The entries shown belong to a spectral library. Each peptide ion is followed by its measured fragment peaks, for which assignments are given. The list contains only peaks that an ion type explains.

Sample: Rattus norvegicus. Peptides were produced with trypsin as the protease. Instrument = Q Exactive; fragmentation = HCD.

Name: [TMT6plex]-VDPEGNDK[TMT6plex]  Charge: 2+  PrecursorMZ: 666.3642
{102.055, 1} "immonium E"
{230.170, 76} "intact tag"
{301.244, 19} "a1"
{329.238, 19} "b1"
{376.275, 39} "y1"
{444.265, 100} "b2"
{474.270, 1} "y2-NH3"
{491.303, 5} "y2"
{513.195, 3} "int PEGND"
{605.342, 1} "y3"
{642.367, 2} "a4"
{657.359, 2} "precursor-H2O^2"
{662.367, 19} "y4"
{670.359, 7} "b4"
{727.380, 1} "b5"
{791.413, 3} "y5"
{841.426, 3} "b6"
{870.454, 4} "y6-H2O"
{871.442, 1} "y6-NH3"
{888.461, 73} "y6"
{956.452, 11} "b7"
{1003.489, 9} "y7"
Certainty: confident, 99%

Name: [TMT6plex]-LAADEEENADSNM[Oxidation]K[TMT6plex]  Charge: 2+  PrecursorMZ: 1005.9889
{230.170, 52} "intact tag"
{315.259, 14} "a1"
{343.254, 25} "b1"
{376.275, 12} "y1"
{386.296, 3} "a2"
{414.291, 19} "b2"
{457.334, 2} "a3"
{459.313, 8} "y2-CH4SO"
{485.328, 11} "b3"
{523.312, 2} "y2"
{573.356, 5} "y3-CH4SO"
{600.355, 34} "b4"
{637.353, 1} "y3"
{660.387, 25} "y4-CH4SO"
{701.402, 3} "a5"
{724.386, 7} "y4"
{729.397, 9} "b5"
{775.414, 6} "y5-CH4SO"
{830.444, 3} "a6"
{839.414, 2} "y5"
{846.452, 5} "y6-CH4SO"
{858.440, 9} "b6"
{910.447, 1} "y6"
{959.488, 3} "a7"
{960.493, 8} "y7-CH4SO"
{973.988, 100} "precursor-CH4SO^2"
{987.482, 9} "b7"
{996.982, 2} "precursor-H2O^2"
{1024.490, 1} "y7"
{1073.528, 3} "a8"
{1089.536, 5} "y8-CH4SO"
{1101.525, 8} "b8"
{1153.535, 1} "y8"
{1172.564, 5} "b9"
{1218.581, 4} "y9-CH4SO"
{1269.580, 1} "b10-H2O"
{1270.569, 1} "b10-NH3"
{1282.580, 1} "y9"
{1287.589, 17} "b10"
{1347.621, 9} "y10-CH4SO"
{1374.623, 2} "b11"
{1411.615, 2} "y10"
{1460.667, 3} "a12"
{1462.647, 4} "y11-CH4SO"
{1488.665, 5} "b12"
{1533.687, 5} "y12-CH4SO"
{1571.705, 2} "b13-CH4SO"
{1597.685, 1} "y12"
{1604.723, 8} "y13-CH4SO"
{1668.719, 2} "y13"
Certainty: confident, 99%

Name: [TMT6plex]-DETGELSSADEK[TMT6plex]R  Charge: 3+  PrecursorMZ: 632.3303
{102.055, 9} "immonium E"
{112.087, 3} "immonium R-NH3"
{159.076, 5} "int TG"
{175.119, 34} "y1"
{187.071, 10} "int GE"
{230.170, 60} "intact tag"
{266.692, 50} "y2^2"
{288.118, 5} "int ETG"
{322.206, 3} "y3-H2O^2"
{331.213, 74} "y3^2"
{345.196, 28} "b1"
{388.726, 6} "y4^2"
{424.245, 6} "y5^2"
{446.245, 14} "a2"
{467.762, 6} "y6^2"
{474.239, 30} "b2"
{487.308, 6} "int EK[TMT6plex]"
{511.276, 8} "y7^2"
{515.349, 9} "y2-NH3"
{532.378, 7} "y2"
{547.292, 3} "a3"
{567.819, 24} "y8^2"
{575.286, 18} "b3"
{626.326, 26} "precursor-H2O^3"
{644.391, 10} "y3-NH3"
{660.852, 8} "y10^2"
{661.418, 10} "y3"
{702.867, 3} "y11-NH3^2"
{711.373, 25} "y11^2"
{733.351, 17} "a5"
{759.419, 15} "y4-NH3"
{761.350, 100} "b5"
{766.890, 10} "y12-H2O^2"
{775.896, 24} "y12^2"
{830.453, 8} "y5-NH3"
{846.433, 3} "a6"
{860.927, 18} "b12^2"
{874.430, 24} "b6"
{917.488, 8} "y6-NH3"
{934.515, 9} "y6"
{943.454, 8} "b7-H2O"
{961.459, 10} "b7"
{1004.526, 13} "y7-NH3"
{1021.549, 18} "y7"
{1030.487, 3} "b8-H2O"
{1048.496, 2} "b8"
{1117.613, 6} "y8-NH3"
{1134.629, 6} "y8"
{1234.561, 28} "b10"
{1320.697, 6} "y10"
{1363.601, 9} "b11"
Certainty: confident, 99%

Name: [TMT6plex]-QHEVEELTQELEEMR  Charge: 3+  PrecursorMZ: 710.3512
{101.071, 6} "immonium Q"
{102.055, 25} "immonium E"
{110.072, 11} "immonium H"
{158.092, 8} "y1-NH3"
{175.119, 24} "y1"
{201.124, 10} "int EV-CO"
{212.103, 4} "int TQ-H2O"
{215.139, 8} "int LT"
{229.118, 7} "int EV"
{230.113, 10} "int TQ"
{230.170, 30} "intact tag"
{241.082, 8} "int EE-H2O"
{243.134, 8} "int EL"
{248.147, 21} "b2^2"
{258.108, 3} "int QE"
{259.092, 12} "int EE"
{267.109, 2} "int HE"
{289.132, 7} "y2-NH3"
{306.159, 32} "y2"
{312.669, 100} "b3^2"
{330.234, 3} "a1"
{354.166, 3} "int EEL-H2O"
{358.162, 2} "int EVE"
{358.229, 24} "b1"
{359.156, 6} "int TQE"
{362.203, 32} "b4^2"
{372.176, 5} "int EEL"
{417.718, 6} "b5-H2O^2"
{426.724, 53} "b5^2"
{435.201, 13} "y3"
{467.292, 12} "a2"
{482.239, 7} "b6-H2O^2"
{491.245, 57} "b6^2"
{495.288, 40} "b2"
{547.787, 3} "b7^2"
{548.289, 3} "b7^2 iso1"
{564.245, 18} "y4"
{589.305, 8} "b8-H2O^2"
{596.331, 3} "a3"
{624.330, 42} "b3"
{677.327, 21} "y5"
{723.398, 18} "b4"
{806.370, 24} "y6"
{824.445, 3} "a5"
{852.442, 20} "b5"
{916.415, 3} "y7-H2O"
{917.407, 12} "y7-NH3"
{934.429, 14} "y7"
{981.481, 15} "b6"
{1035.476, 23} "y8"
{1036.479, 30} "y8 iso1"
{1148.551, 8} "y9"
{1149.555, 9} "y9 iso1"
{1260.579, 3} "y10-NH3"
{1277.596, 3} "y10"
Certainty: confident, 99%